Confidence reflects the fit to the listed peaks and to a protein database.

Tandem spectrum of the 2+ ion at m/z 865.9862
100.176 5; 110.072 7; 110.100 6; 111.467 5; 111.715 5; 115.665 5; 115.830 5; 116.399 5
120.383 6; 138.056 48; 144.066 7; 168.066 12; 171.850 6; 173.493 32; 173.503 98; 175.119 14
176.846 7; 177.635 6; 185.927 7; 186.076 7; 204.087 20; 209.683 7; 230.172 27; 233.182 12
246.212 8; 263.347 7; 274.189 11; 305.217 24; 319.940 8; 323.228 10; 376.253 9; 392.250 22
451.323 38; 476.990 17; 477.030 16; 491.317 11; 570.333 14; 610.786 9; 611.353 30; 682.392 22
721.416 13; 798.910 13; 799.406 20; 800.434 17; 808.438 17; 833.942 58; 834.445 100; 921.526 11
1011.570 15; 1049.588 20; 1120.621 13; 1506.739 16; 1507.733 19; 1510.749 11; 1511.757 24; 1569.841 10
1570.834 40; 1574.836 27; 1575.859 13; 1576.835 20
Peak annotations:
y1 +K[TMTpro]: 451.323
y2 +C[Carbamidomethyl]: 611.353
y3 +A: 682.392
b1 +[TMTpro]-S: 392.250
b2 +V: 491.317
b4 +TE: 721.416
b5 +S: 808.438
b6 +L: 921.526
b7 +Q: 1049.588
b8 +A: 1120.621
cleaved tag: 305.217
Peptide: [TMTpro]-SVTESLQAC[Carbamidomethyl]K[TMTpro] (weak); or [TMTpro]-SVTESIQAC[Carbamidomethyl]K[TMTpro] (weak)
The I/L forms fit the peaks equally well.
Precursor neutral mass: 1729.958 Da

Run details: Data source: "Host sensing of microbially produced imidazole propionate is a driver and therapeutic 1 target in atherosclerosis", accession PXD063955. Sample source (organism): Mus musculus. The study tests whether the microbial metabolite imidazole propionate (ImP) drives atherosclerosis through the imidazoline-1 receptor in myeloid cells. Mouse bone marrow-derived macrophages and embryonic fibroblasts were treated in vitro with or without ImP (10 µM), with or without the receptor antagonist AGN192403, for 3 h, then analysed by proteomics and phosphoproteomics. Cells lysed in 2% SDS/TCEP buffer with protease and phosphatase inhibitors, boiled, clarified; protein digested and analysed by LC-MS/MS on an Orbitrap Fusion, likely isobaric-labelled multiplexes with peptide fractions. The protein sample was treated with trypsin for digestion. Recorded with HCD fragmentation (instrument: Orbitrap Fusion).